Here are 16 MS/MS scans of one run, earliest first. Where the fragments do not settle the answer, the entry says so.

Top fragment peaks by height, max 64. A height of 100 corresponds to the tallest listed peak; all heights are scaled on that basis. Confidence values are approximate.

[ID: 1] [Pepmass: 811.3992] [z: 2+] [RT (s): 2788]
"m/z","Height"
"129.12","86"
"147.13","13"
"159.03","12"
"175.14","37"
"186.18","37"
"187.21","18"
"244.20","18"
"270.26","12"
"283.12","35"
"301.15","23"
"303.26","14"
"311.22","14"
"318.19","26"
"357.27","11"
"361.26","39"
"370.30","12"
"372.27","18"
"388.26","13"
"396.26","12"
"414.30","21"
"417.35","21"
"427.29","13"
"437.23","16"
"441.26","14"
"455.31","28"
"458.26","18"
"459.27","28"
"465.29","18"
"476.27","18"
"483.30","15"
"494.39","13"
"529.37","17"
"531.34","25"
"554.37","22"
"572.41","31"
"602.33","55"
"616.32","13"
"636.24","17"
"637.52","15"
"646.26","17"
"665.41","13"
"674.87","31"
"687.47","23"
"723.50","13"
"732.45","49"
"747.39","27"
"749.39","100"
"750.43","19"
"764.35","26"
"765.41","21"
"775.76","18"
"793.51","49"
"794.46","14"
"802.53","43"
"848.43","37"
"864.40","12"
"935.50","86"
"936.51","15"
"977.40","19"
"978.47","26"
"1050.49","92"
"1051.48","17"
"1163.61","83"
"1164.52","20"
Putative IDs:
  ASN[Deamidated]GKLDSVFANNQR, 0.99
Share of listed intensity explained: 50%; Backbone bonds with an ion: 12 of 14; Protein match: Uncharacterized protein (SPN3US_0174, G5DER7); Protein positions: 26-40
Fragment annotation:
- b2, 159.03
- y1, 175.14
- y2, 303.26
- y3, 417.35
- b5-H2O, 441.26
- b5, 459.27
- y4, 531.34
- b6-H2O, 554.37
- b6, 572.41
- y5, 602.33
- y12^2, 674.87
- b7, 687.47
- y13^2, 732.45
- y6, 749.39
- y6 13C, 750.43
- parent-H2O^2, 802.53
- y7, 848.43
- y8, 935.50
- y8 13C, 936.51
- y9, 1050.49
- y9 13C, 1051.48
- y10, 1163.61
- y10 13C, 1164.52

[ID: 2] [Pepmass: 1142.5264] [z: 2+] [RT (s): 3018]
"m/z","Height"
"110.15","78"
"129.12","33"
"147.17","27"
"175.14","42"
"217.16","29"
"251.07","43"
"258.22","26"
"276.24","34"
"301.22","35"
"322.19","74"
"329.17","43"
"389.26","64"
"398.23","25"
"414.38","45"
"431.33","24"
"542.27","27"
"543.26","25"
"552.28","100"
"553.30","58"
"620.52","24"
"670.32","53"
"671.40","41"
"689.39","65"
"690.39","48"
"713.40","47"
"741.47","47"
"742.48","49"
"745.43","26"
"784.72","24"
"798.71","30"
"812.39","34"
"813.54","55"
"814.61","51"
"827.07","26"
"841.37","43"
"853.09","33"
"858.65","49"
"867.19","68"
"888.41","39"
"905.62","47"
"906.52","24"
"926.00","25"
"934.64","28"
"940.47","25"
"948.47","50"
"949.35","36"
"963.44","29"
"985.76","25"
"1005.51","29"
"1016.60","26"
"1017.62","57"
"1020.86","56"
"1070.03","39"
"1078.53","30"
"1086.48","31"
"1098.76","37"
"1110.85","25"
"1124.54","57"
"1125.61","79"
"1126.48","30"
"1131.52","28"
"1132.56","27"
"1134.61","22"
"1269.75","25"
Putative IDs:
  IMN[Deamidated]DEHFQHGGTNIHYLEK, 0.55
  IMNDEHFQHGGTN[Deamidated]IHYLEK, 0.10
  IMNDEHFQ[Deamidated]HGGTNIHYLEK, 0.05
  anything else, 0.30
Fragment annotation (top candidate):
- imm(H), 110.15
- y1-H2O, 129.12
- y1, 147.17
- a2, 217.16
- y2-H2O, 258.22
- y2, 276.24
- y3, 389.26
- y4, 552.28
- y5, 689.39
- b7, 888.41
- y15^2, 905.62
- b16^2, 948.47
- y16^2, 963.44
- b8, 1016.60
- y8, 1017.62
- y18^2, 1086.48
- y10, 1131.52

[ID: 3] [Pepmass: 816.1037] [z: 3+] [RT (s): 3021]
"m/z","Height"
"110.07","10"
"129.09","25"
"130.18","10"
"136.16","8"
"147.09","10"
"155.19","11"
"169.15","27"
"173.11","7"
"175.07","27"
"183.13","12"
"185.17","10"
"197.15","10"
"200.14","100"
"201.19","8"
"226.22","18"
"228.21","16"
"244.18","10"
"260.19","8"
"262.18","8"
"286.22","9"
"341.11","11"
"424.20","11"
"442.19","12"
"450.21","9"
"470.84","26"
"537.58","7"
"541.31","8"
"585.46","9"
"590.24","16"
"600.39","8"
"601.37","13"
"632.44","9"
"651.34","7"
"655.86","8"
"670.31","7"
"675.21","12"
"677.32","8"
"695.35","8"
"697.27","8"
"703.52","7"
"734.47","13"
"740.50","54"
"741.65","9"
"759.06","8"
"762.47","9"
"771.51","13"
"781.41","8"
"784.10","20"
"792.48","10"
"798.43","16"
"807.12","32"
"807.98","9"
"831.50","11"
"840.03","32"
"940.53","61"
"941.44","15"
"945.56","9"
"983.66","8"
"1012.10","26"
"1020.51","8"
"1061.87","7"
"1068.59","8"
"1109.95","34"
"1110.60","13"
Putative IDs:
  NIPVGSTVHNVEMKPGK[Carbamidomethyl]GGQLAR, 0.70
  anything else, 0.30
Fragment annotation:
- imm(H), 110.07
- y1, 175.07
- a2, 200.14
- b2, 228.21
- y4^2, 244.18
- b4, 424.20
- y9^2 or y13-H2O^3, 470.84
- y11^2, 600.39
- y6, 601.37
- b7-H2O, 651.34
- y12-H2O^2, 655.86
- y19^3, 675.21
- y21^3, 740.50
- y14^2, 771.51
- y15^2, 840.03
- y9, 940.53
- y9 13C, 941.44
- y18^2, 983.66
- y19^2, 1012.10
- y20^2, 1061.87
- y10, 1068.59
- y21^2, 1109.95

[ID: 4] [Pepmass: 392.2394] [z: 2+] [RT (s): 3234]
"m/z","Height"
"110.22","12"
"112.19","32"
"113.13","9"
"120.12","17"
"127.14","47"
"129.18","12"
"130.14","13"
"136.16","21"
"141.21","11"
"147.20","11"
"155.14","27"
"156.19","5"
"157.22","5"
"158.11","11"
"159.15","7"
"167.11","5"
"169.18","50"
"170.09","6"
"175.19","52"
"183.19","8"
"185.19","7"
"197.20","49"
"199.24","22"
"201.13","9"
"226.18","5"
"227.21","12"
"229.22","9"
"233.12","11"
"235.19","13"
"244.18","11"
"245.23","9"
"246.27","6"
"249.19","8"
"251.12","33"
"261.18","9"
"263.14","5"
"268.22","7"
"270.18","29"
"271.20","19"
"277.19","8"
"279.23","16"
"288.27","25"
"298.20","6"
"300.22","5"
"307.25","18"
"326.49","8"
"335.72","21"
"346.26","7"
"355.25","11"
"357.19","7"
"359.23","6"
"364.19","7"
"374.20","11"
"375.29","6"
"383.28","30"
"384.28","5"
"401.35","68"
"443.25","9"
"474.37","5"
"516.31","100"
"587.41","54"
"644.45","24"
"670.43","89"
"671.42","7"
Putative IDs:
  [Acetyl]-SPVGLIR, 0.85
  anything else, 0.15
Share of listed intensity explained: 19%; Backbone bonds with an ion: 5 of 6
Fragment annotation:
- b1, 130.14
- y1-H2O, 157.22
- y1, 175.19
- a2, 199.24
- b2, 227.21
- y5^2, 279.23
- y2, 288.27
- a3, 298.20
- a4, 355.25
- y3, 401.35

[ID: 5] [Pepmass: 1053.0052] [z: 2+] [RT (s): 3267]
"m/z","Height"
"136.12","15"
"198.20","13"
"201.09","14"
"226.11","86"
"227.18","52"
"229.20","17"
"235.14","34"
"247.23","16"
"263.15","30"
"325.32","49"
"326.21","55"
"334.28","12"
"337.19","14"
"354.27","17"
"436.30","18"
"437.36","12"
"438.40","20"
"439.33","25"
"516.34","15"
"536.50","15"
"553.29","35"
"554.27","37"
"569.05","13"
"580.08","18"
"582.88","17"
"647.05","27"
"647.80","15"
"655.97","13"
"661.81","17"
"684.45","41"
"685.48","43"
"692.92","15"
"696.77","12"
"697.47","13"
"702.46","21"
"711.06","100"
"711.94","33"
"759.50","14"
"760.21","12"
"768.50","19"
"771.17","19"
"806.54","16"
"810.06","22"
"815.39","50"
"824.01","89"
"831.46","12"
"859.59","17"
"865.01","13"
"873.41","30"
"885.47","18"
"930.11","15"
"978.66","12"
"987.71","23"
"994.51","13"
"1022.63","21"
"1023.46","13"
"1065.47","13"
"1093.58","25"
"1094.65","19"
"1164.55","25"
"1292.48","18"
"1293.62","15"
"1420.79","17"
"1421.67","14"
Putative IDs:
  VYAGNEHNHAAQ[Deamidated]QPQVLDI, 0.40
  VYAGNEHNHAAQQ[Deamidated]PQVLDI, 0.30
  VYAGNEHNHAAQQPQ[Deamidated]VLDI, 0.25
Fragment annotation (top candidate):
- imm(Y), 136.12
- y2-H2O, 229.20
- a2, 235.14
- y2, 247.23
- b2, 263.15
- b3, 334.28
- b11^2, 582.88
- y6, 684.45
- b15^2, 824.01
- b16^2, 873.41
- b8, 885.47
- b17^2, 930.11
- b18^2, 987.71
- b9, 1022.63
- b9 13C, 1023.46
- b10, 1093.58
- b10 13C, 1094.65
- b11, 1164.55
- b12, 1293.62
- b13, 1421.67

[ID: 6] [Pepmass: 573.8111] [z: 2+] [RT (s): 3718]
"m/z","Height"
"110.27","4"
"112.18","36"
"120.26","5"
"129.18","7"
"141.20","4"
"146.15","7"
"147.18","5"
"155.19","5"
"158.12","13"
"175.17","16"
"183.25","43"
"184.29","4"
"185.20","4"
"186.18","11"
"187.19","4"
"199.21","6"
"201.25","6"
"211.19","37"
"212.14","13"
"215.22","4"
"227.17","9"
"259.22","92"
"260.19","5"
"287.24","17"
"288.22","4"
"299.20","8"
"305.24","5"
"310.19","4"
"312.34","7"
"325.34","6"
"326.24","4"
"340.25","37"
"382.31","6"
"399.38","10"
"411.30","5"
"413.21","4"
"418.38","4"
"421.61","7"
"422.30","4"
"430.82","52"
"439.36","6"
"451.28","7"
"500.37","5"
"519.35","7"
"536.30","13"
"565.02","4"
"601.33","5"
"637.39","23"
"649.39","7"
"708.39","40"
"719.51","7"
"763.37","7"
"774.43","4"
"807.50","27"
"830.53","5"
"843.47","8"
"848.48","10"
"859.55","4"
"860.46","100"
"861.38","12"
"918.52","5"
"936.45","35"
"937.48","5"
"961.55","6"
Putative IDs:
  [Delta:H(2)C(2)]-LAEVAGEYLR, 0.75
  anything else, 0.25
Fragment annotation:
- a1, 112.18
- y1-NH3, 158.12
- y1, 175.17
- a2, 183.25
- b2, 211.19
- y2, 288.22
- a3, 312.34
- b3, 340.25
- a4, 411.30
- b4, 439.36
- y3, 451.28
- y5, 637.39
- y6, 708.39
- y7, 807.50
- b8, 859.55
- y8-H2O, 918.52
- y8, 936.45
- y8 13C, 937.48

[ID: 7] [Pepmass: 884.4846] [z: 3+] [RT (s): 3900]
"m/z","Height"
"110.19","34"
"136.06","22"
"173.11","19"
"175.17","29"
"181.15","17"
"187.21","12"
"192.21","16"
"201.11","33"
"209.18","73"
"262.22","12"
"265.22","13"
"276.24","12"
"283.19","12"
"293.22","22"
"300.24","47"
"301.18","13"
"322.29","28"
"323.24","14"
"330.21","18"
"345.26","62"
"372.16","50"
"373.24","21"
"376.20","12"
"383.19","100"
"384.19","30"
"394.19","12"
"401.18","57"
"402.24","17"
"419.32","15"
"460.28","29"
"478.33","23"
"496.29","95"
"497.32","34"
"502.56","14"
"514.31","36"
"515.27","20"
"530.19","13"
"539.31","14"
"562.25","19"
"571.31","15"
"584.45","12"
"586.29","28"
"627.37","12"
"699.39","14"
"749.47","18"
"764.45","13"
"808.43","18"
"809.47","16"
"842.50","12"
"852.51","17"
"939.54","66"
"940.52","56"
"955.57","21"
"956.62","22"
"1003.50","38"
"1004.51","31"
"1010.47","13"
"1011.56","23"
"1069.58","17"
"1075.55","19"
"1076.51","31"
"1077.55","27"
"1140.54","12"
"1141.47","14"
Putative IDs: no confident match

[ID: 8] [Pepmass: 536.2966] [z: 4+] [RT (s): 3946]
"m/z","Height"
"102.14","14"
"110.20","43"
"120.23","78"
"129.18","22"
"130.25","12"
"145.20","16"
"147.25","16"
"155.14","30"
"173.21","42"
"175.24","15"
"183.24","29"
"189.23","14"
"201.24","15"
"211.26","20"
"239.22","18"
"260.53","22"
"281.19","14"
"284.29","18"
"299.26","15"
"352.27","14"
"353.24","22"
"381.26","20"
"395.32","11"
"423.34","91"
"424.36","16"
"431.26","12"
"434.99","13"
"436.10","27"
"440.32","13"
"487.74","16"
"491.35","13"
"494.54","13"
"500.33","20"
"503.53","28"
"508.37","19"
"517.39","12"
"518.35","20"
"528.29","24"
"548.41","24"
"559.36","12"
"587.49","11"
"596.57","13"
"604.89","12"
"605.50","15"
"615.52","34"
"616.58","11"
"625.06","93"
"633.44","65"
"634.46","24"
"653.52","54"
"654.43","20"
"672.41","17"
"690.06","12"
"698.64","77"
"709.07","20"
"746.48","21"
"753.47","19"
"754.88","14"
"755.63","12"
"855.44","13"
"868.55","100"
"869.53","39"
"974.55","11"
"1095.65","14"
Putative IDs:
  HTIAPLLFGADHPVLQQQR at M+1, 0.99
Share of listed intensity explained: 51%; Backbone bonds with an ion: 12 of 18
Fragment annotation:
- imm(H), 110.20
- imm(F), 120.23
- y1, 175.24
- a2, 211.26
- b2, 239.22
- b3, 352.27
- a4, 395.32
- b4, 423.34
- b4 13C, 424.36
- y3, 431.26
- y7^2, 434.99
- y4, 559.36
- y10^2, 596.57
- y11^2, 625.06
- b6, 633.44
- b6 13C, 634.46
- y5, 672.41
- y12^2, 698.64
- b7, 746.48
- y6-H2O, 753.47
- y13^2, 754.88
- y7, 868.55
- y7 13C, 869.53

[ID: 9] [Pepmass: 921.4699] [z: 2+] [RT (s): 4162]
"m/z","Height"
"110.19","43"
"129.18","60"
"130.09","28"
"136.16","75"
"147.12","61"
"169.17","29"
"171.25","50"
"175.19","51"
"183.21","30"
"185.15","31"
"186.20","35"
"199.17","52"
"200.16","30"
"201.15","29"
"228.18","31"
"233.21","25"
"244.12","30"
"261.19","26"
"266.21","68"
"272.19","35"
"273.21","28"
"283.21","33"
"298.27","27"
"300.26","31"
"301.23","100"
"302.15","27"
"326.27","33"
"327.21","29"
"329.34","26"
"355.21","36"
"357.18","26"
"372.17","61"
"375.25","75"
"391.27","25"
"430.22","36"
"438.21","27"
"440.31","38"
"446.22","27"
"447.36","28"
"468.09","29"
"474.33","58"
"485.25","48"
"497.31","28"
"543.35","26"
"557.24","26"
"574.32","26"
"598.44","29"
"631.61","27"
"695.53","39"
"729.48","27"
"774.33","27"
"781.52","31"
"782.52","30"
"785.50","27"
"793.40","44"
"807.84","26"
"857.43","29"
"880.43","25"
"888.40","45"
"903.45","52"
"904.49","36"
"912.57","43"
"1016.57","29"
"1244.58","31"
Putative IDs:
  N[Deamidated]GQALLDLQNSNVVGGNK, 0.85
  anything else, 0.15
Share of listed intensity explained: 37%; Backbone bonds with an ion: 11 of 17
Fragment annotation:
- y1-H2O, 129.18
- y1, 147.12
- y2-NH3, 244.12
- y2, 261.19
- b3-H2O, 283.21
- y3-H2O, 300.26
- b3, 301.23
- b4-NH3, 355.21
- y4-H2O, 357.18
- b4, 372.17
- y4, 375.25
- b5-NH3, 468.09
- y5, 474.33
- b5, 485.25
- b6, 598.44
- y8, 774.33
- y9, 888.40
- parent-H2O^2, 912.57
- y10, 1016.57
- y12, 1244.58

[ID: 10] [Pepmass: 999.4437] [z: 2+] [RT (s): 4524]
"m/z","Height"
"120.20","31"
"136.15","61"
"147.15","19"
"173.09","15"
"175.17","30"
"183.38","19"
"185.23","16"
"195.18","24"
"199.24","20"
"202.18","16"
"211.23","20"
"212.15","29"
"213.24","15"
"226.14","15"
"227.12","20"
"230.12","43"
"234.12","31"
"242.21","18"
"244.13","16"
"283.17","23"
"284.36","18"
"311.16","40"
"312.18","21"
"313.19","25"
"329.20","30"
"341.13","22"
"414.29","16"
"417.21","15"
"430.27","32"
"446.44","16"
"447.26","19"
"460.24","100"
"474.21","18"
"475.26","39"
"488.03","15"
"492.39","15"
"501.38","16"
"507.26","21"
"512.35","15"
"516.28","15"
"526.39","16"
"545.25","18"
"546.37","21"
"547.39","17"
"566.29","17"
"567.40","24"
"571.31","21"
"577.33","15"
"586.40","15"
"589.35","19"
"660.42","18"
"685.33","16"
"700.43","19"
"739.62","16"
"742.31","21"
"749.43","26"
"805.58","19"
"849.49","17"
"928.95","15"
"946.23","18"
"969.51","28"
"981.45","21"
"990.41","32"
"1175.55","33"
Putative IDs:
  QTVYAFLGDGEMD[Dehydrated]EPESK, 0.45
  QTVYAFLGD[Dehydrated]GEMDEPESK, 0.25
  QTVYAFLGDGE[Dehydrated]MDEPESK, 0.15
  anything else, 0.15
Fragment annotation (top candidate):
- imm(F), 120.20
- imm(Y), 136.15
- y1, 147.15
- a2, 202.18
- b2-H2O, 212.15
- b2, 230.12
- y2, 234.12
- b3-H2O, 311.16
- b3, 329.20
- y4, 460.24
- b4-H2O, 474.21
- b4-NH3, 475.26
- b4, 492.39
- b5-H2O, 545.25
- y5-H2O, 571.31
- y5, 589.35
- parent-H2O^2, 990.41
- y11, 1175.55

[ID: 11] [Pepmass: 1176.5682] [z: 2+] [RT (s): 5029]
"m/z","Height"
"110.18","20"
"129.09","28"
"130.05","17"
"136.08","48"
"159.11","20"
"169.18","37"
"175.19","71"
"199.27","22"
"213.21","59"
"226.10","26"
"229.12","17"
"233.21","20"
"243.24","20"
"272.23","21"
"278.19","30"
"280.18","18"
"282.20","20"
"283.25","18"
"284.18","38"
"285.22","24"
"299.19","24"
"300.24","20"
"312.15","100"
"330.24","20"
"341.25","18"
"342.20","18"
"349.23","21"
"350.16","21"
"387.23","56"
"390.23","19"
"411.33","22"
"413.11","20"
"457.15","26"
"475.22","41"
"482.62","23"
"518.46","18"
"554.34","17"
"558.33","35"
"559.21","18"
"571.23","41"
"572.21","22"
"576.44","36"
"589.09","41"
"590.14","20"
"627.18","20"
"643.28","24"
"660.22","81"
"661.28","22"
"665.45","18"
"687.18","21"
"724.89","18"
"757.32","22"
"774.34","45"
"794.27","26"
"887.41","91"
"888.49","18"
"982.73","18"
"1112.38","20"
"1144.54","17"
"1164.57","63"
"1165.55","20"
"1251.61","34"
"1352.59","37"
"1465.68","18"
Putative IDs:
  [Delta:H(2)C(2)]-EGVYNANLLTSPASDEYDLVR, 0.90
Share of listed intensity explained: 56%; Backbone bonds with an ion: 14 of 20
Fragment annotation:
- imm(Y), 136.08
- y1, 175.19
- b2, 213.21
- a3, 284.18
- b3, 312.15
- y3, 387.23
- b4-H2O, 457.15
- b4, 475.22
- b5-H2O, 571.23
- b5, 589.09
- b5 13C, 590.14
- b6-NH3, 643.28
- b6, 660.22
- b6 13C, 661.28
- y5, 665.45
- b7-NH3, 757.32
- b7, 774.34
- y6, 794.27
- b8, 887.41
- b8 13C, 888.49
- y10, 1164.57
- y10 13C, 1165.55
- y11, 1251.61
- y12, 1352.59
- y13, 1465.68

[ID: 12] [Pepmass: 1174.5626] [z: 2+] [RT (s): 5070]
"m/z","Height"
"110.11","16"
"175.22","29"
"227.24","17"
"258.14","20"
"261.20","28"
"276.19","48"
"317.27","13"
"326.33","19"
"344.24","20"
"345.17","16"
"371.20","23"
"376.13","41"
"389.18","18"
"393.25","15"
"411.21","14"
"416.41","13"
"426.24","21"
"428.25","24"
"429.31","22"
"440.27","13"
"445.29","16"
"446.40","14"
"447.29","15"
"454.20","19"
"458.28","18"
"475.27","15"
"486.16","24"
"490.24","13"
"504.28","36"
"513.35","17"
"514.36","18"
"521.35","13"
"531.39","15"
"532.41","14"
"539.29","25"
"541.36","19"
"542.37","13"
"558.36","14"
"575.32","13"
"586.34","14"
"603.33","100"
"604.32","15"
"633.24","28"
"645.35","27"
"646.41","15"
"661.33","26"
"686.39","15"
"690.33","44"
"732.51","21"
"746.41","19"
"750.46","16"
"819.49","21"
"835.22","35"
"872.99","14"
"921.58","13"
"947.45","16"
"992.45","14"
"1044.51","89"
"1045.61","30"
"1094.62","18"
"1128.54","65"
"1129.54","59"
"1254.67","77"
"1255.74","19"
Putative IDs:
  GAM[Oxidation]LDVFSQEPLPQESPLW[Dioxidation]R, 0.90
Share of listed intensity explained: 43%; Backbone bonds with an ion: 10 of 19
Fragment annotation:
- y1, 175.22
- b3-H2O, 258.14
- b3, 276.19
- b4-H2O, 371.20
- b4, 389.18
- y2, 393.25
- b5-H2O, 486.16
- b5, 504.28
- a6, 575.32
- y4-NH3 or b6-NH3, 586.34
- y4 or b6, 603.33
- y5, 690.33
- b7, 750.46
- y6, 819.49
- b9-H2O or y7, 947.45
- y8, 1044.51
- y8 13C, 1045.61
- b10, 1094.62
- y10, 1254.67
- y10 13C, 1255.74

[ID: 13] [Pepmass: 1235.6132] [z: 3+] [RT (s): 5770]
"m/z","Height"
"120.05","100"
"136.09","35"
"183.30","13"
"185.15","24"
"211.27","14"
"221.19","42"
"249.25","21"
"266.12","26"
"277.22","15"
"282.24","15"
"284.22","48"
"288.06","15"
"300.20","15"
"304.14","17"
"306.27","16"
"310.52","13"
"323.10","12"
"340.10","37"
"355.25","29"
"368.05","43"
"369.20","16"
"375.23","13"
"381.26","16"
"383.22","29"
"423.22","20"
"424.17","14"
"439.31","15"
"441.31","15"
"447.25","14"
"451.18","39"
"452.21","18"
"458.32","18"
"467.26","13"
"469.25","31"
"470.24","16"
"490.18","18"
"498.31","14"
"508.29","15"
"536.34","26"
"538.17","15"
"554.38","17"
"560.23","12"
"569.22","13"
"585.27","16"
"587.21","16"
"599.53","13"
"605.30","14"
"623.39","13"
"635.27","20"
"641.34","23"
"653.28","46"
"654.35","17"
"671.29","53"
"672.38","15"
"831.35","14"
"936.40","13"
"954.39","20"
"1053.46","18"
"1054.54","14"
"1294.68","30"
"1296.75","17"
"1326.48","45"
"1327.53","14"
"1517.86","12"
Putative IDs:
  YGFTSDPSVVPLETLSLEQTQDVC[Carbamidomethyl]YLM[Oxidation]RPTLK at M+1, 0.90
Share of listed intensity explained: 46%; Backbone bonds with an ion: 10 of 31; Protein match: Uncharacterized protein (SPN3US_0106, G5DEJ9); Protein positions: 131-162
Fragment annotation:
- imm(F), 120.05
- imm(Y), 136.09
- b2, 221.19
- a3, 340.10
- b3, 368.05
- y6^2, 381.26
- b4-H2O, 451.18
- y4, 458.32
- b4, 469.25
- b5-H2O, 538.17
- y9^2, 599.53
- b6-H2O, 653.28
- b6-H2O 13C, 654.35
- b6, 671.29
- b6 13C, 672.38
- b9-H2O, 936.40
- b9, 954.39
- b10, 1053.46
- b10 13C, 1054.54
- y10, 1296.75
- y22^2, 1326.48

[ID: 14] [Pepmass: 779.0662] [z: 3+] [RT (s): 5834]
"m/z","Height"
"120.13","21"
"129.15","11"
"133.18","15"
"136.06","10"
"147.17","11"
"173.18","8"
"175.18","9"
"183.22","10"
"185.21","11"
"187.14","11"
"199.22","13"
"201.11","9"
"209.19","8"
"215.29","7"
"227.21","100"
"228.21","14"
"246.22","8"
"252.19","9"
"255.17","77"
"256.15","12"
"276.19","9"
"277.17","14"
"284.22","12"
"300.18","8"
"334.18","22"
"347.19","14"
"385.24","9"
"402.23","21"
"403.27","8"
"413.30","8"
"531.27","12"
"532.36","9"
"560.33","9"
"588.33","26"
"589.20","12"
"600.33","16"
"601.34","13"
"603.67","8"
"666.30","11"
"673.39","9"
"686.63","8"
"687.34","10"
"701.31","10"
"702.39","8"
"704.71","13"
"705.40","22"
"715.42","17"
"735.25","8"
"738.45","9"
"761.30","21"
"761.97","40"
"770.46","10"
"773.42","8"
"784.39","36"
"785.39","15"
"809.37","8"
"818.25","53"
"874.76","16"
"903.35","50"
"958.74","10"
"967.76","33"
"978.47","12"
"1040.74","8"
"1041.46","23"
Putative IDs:
  [Delta:H(2)C(2)]-DLFEGLLISDVEGHPSPGVAEK, 0.80
  anything else, 0.20
Fragment annotation:
- imm(F), 120.13
- y1-H2O, 129.15
- y1, 147.17
- a2, 227.21
- y5^2, 252.19
- b2, 255.17
- y2, 276.19
- y3, 347.19
- b3, 402.23
- b4, 531.27
- a5, 560.33
- b5, 588.33
- b5 13C, 589.20
- y6, 600.33
- a6, 673.39
- y7, 687.34
- b6, 701.31
- y15^2, 761.30
- parent-H2O^3, 773.42
- y8, 784.39
- y8 13C, 785.39
- y16^2, 818.25
- y17^2, 874.76
- y18^2, 903.35
- y19^2, 967.76
- y10, 978.47

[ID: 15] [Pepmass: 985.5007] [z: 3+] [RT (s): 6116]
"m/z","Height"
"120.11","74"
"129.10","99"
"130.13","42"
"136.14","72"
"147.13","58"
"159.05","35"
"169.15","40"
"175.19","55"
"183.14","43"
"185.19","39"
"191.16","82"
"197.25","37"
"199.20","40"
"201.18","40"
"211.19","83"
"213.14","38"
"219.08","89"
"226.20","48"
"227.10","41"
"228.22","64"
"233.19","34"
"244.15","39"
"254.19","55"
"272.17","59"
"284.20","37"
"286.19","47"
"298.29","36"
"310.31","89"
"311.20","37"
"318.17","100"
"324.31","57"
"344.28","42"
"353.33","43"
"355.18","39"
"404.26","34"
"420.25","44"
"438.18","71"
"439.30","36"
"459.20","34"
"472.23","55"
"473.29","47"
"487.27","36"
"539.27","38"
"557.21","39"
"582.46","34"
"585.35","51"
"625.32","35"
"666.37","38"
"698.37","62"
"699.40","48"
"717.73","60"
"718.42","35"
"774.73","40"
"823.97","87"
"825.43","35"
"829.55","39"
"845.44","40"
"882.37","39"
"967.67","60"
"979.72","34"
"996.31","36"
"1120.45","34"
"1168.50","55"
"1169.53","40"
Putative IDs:
  M[Oxidation]AVGD[Dehydrated]LLFTLDNVDGVKPELYEVQYK, 0.35
  anything else, 0.65
Fragment annotation:
- imm(F), 120.11
- y1-H2O, 129.10
- imm(Y), 136.14
- y1, 147.13
- a2, 191.16
- b2, 219.08
- y2, 310.31
- b3, 318.17
- y3-H2O, 420.25
- y3, 438.18
- b5, 472.23
- b6, 585.35
- y5, 666.37
- b7, 698.37
- y6, 829.55
- b8, 845.44
- parent-H2O^3, 979.72
- y9, 1168.50
- y9 13C, 1169.53

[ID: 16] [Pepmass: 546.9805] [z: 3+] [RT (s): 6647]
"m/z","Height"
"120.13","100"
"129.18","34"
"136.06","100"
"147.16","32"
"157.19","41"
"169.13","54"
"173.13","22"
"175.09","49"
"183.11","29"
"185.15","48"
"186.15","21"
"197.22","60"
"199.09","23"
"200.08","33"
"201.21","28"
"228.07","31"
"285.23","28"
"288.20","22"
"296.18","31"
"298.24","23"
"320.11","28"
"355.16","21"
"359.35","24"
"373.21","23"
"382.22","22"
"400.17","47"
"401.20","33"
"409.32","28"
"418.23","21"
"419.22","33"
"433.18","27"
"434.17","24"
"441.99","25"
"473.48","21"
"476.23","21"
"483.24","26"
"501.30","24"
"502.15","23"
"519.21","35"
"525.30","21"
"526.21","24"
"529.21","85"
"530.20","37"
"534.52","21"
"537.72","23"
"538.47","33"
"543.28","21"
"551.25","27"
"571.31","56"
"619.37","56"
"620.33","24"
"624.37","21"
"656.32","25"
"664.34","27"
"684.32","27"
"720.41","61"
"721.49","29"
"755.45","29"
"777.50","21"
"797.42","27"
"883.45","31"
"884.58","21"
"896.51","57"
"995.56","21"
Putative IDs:
  QVVTDVLYTAFILR at M+1, 0.99
Share of listed intensity explained: 35%; Backbone bonds with an ion: 9 of 13
Fragment annotation:
- imm(F), 120.13
- imm(Y), 136.06
- y1, 175.09
- a2, 200.08
- b2, 228.07
- y2, 288.20
- y3, 401.20
- b9-H2O^2, 501.30
- b5-H2O, 525.30
- b5-NH3, 526.21
- b5, 543.28
- y5, 619.37
- y5 13C, 620.33
- b6-H2O, 624.37
- y11^2, 656.32
- y6, 720.41
- y6 13C, 721.49
- b7 or y13^2, 755.45
- y7, 883.45
- y7 13C, 884.58

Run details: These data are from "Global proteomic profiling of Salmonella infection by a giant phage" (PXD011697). Origin (species): Salmonella phage SPN3US. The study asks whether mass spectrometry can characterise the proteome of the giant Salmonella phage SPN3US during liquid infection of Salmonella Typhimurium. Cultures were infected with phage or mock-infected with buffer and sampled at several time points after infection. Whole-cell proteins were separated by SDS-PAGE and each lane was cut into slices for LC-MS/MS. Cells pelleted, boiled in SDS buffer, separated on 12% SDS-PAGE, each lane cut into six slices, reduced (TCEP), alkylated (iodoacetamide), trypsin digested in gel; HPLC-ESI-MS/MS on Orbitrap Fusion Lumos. Sample details: material: cells; medium: M9CA medium with glucose. The peptides come from proteins digested with trypsin. The measurements were made on Orbitrap Fusion Lumos. Low-resolution MS/MS; allow 0.5 m/z on fragment masses.